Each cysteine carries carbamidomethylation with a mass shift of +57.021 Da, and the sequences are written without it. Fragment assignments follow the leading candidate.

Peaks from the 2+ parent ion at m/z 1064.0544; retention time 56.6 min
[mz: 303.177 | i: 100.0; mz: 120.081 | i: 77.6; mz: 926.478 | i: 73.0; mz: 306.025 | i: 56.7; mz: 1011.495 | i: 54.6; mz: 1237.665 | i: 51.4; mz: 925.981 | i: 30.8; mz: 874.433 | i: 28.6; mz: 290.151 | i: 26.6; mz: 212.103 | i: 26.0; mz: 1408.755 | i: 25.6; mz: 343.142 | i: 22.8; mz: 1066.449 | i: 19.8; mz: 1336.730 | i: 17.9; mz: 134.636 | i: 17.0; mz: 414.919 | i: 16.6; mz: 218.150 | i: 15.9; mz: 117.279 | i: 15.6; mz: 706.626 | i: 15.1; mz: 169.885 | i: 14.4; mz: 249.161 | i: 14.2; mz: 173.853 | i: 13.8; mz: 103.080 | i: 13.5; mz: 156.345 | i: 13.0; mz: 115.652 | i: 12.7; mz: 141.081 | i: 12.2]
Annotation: a2 = 249.161 | y2 = 303.177 | int(PNM) = 343.142 | y7 = 874.433 | y16^2 = 925.981 | y8 = 1011.495 | y10 = 1237.665 | y11 = 1336.730
Potential peptides:
1) LYPNMTAVLLHNTQLDQR, 90%
Modifications: none
Calculated mass: 2126.0943 Da
Backbone bonds with an ion: 6 of 17
Organism: Homo sapiens
Residues the ladder does not order: L1-Y2, P3-A7, N12-D16, Q17-R18

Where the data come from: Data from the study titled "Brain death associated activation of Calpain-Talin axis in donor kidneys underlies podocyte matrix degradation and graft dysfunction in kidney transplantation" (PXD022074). The specimen is from Homo sapiens. The sample: run type: fraction series; material: kidney cortex biopsy, pooled; fraction: gel slice 09. The protease used was trypsin. Which instrument? Q Exactive HF.